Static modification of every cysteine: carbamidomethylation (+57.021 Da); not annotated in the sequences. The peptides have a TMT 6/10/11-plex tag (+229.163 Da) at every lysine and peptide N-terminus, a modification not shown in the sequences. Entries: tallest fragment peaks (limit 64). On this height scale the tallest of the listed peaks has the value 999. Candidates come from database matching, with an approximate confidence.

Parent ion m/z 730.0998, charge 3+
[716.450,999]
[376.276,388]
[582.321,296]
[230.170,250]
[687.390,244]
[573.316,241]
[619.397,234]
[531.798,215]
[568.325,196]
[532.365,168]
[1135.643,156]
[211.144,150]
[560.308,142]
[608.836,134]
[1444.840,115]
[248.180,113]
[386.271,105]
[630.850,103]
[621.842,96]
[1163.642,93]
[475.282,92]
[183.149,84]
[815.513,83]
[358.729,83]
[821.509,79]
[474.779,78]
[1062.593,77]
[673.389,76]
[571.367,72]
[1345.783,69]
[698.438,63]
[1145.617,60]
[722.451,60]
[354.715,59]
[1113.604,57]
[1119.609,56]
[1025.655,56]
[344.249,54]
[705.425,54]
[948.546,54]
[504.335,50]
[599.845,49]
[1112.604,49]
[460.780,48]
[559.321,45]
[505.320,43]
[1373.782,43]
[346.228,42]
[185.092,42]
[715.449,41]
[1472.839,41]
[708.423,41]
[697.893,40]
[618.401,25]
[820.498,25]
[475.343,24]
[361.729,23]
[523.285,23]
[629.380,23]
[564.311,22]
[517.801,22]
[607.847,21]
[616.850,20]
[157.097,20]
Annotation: 376.276 y(1) +K | 475.343 y(2) +V | 532.365 y(3) +G | 619.397 y(4) +S | 716.450 y(5) +P | 358.729 y(5)++ | 815.513 y(6) +V | 1025.655 y(8) +PL | 386.271 b(1) +R | 722.451 b(5) | 361.729 b(5)++ | 948.546 b(7) +PE | 474.779 b(7)++ | 1062.593 b(8) +N | 531.798 b(8)++ | 1163.642 b(9) +T | 582.321 b(9)++ | 630.850 b(10)++ +P | 1373.782 b(11) +L | 687.390 b(11)++ | 1472.839 b(12) +V | 698.438 y(5)-H2O | 705.425 b(5)-NH3 | 523.285 b(8)-NH3++ | 1145.617 b(9)-H2O | 573.316 b(9)-H2O++ | 621.842 b(10)-H2O++ | 1135.643 a(9) | 1345.783 a(11) | 1444.840 a(12) | 157.097 int(GV) | 183.149 int(PL-CO) | 185.092 int(PS) | 211.144 int(PL) | 230.170 tag ion | 475.282 b(7)++ isotope
Plausible peptides:
* RPPAAPENTPLVPSGVK | near certain, 99%
Modified residues: only the fixed ones
Molecular formula: C93[13C]8H168N24[15N]2O27
Calculated mass: 2187.2781 Da
Share of listed intensity explained: 75%
Organism: Homo sapiens

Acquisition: organism=Homo sapiens. Sample conditions: material: lung tissue; clinical group: never-smoker lung adenocarcinoma without EGFR or ALK alteration; extract: tryptic peptides, high-pH reversed-phase fraction, global proteome; fraction: 2. Digestion was done with trypsin. Fragmentation was carried out by HCD, with Q Exactive as the instrument.